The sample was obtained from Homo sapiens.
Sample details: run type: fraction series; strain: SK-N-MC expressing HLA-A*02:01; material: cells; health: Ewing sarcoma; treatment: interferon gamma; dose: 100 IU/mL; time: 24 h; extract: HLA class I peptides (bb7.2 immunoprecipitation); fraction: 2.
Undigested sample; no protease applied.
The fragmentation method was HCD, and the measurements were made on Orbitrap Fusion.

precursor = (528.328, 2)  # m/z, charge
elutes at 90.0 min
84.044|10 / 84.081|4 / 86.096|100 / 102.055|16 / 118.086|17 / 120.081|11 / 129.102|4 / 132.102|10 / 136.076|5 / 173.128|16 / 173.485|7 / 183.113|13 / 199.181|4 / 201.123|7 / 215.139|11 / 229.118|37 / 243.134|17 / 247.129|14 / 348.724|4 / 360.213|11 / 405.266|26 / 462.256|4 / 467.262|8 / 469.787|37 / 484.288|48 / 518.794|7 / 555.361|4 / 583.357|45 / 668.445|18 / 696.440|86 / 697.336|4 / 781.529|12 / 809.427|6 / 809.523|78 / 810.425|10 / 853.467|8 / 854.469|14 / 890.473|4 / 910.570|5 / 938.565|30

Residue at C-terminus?
Valine, i.e. V.

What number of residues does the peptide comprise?
Length: 9 residues.

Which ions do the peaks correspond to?
84.044 -> immonium E-H2O, 86.096 -> immonium L/I, 102.055 -> immonium E, 118.086 -> y1, 215.139 -> internal LE-CO, 229.118 -> y2-H2O, 243.134 -> internal LE, 247.129 -> y2, 348.724 -> b6 2+, 360.213 -> y3, 405.266 -> b7 2+, 467.262 -> b4-NH3, 469.787 -> b8 2+, 484.288 -> b4, 555.361 -> a5, 583.357 -> b5, 668.445 -> a6, 696.440 -> b6, 781.529 -> a7, 809.523 -> b7, 910.570 -> a8, 938.565 -> b8

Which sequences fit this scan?
1) RVLDVILEV, 99%

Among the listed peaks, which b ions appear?
b4, b5, b6, b7 and b8.

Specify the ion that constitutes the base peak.
Assignment for m/z 86.096: immonium L/I, i.e. the immonium ion of leucine or isoleucine.

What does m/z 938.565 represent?
m/z 938.565 is assigned as b8, that is, the first 8 residues (RVLDVILE), charge 1+.